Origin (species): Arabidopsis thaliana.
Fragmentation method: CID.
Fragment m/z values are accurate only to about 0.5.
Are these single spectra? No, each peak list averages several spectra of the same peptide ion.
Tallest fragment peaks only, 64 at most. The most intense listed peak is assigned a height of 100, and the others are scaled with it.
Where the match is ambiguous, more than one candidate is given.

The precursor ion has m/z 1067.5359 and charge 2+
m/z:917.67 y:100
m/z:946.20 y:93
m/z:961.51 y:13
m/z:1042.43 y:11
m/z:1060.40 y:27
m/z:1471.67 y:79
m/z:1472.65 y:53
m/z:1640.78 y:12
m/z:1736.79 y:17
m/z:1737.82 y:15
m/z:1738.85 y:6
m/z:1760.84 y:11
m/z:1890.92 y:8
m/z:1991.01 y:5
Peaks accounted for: 917.67: y19++; 946.20: y20++; 961.51: b10; 1042.43: y10-H2O; 1060.40: y10; 1471.67: y15; 1472.65: y15 isotope; 1736.79: y18; 1737.82: y18 isotope; 1760.84: b18; 1890.92: y20
Best hit: [iTRAQ4plex]-VGPPPAPSGGLPGTDNSDQAR
Assignment confidence: 90%
Monoisotopic mass: 2133.0572 Da
Bond coverage: 7 of 20
Residues the ladder does not order: P4-A6, P7-G10, P12-D18, Q19-R21